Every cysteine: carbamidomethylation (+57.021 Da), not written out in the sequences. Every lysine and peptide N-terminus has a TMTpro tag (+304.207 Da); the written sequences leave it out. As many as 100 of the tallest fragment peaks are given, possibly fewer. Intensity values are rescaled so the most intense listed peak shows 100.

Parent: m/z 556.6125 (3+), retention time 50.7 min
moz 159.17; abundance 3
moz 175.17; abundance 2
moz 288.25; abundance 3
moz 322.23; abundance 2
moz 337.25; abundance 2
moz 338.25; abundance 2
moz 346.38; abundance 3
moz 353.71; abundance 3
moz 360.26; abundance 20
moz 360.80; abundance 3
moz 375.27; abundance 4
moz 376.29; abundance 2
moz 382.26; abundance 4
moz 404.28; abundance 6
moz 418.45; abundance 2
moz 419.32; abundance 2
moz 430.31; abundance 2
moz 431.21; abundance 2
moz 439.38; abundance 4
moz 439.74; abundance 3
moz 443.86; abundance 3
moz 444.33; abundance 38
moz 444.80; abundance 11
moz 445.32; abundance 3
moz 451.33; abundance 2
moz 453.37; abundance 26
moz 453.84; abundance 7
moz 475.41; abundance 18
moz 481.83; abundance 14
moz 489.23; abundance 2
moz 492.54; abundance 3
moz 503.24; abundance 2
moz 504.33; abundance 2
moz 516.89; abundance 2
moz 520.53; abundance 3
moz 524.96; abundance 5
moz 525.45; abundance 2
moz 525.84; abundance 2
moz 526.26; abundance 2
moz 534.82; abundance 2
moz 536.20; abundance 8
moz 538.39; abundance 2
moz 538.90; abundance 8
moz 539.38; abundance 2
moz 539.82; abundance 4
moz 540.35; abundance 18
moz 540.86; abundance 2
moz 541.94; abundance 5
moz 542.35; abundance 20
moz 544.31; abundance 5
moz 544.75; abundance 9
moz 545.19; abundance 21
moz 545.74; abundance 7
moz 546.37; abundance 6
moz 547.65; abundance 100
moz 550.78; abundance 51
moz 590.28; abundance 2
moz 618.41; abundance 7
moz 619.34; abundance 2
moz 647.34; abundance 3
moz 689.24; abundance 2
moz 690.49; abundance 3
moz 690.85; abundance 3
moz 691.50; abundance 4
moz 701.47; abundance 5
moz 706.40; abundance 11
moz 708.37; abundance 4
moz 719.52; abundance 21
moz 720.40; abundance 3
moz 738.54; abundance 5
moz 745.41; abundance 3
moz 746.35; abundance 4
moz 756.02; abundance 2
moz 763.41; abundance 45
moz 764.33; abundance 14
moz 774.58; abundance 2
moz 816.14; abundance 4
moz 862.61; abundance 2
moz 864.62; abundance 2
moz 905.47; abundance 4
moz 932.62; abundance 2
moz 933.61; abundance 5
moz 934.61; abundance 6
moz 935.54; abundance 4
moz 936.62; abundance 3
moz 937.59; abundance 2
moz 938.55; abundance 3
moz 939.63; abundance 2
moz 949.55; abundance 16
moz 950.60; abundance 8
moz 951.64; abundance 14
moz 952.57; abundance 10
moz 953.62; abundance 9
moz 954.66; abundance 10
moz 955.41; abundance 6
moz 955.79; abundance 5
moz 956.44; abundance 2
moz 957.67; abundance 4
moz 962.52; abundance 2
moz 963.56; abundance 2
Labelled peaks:
175.17 y1+ +R
288.25 y2+ +L
375.27 y3+ +S
706.40 y6+ +CGN
763.41 y7+ +G
382.26 y7++
949.55 y8+ +W
475.41 y8++
504.33 b2+ +AQ
618.41 b3+ +N
719.52 b4+ +T
360.26 b4++
905.47 b5+ +W
453.37 b5++
481.83 b6++ +G
701.47 b4-H2O+
550.78 parent-H2O+++
159.17 immonium W
619.34 b3+ isotope
720.40 b4+ isotope
764.33 y7+ isotope
950.60 y8+ isotope
Top hit: AQNTWGCGNSLR
Probability: 99%
Next best: none close
Chemical formula: C63[13C]7H111N21[15N]2O22S
Theoretical neutral mass: 1666.8170 Da
Share of listed intensity explained: 37%
Bonds covered: 8 of 11
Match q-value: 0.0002
Source protein: Prelamin-A/C (LMNA, P02545)
Position in protein: 516-527
Organism: Homo sapiens
Neutral mass: 1666.816 Da
Stretches of unproven order: A1-Q2, C7-N9

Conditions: Taxonomy: Homo sapiens. OOPS (AGPC phase partition) interfaces and inputs solubilised in RapiGest, reduced, alkylated, trypsin digested, TMTpro labelled, high-pH reverse-phase fractionated; nano-LC C18 on Orbitrap Eclipse, DDA with TMT MS2/MS3. Recorded for this sample: material: cultured cells; extract: OOPS interface (RNA-bound proteins); mixed conditions: mesothelioma patient-derived cell lines 7T, 8T, 13T and healthy primary control cells. Protease for the digest: trypsin. Fragmented by CID. Fragment masses are of low resolution, good to about 0.5 m/z.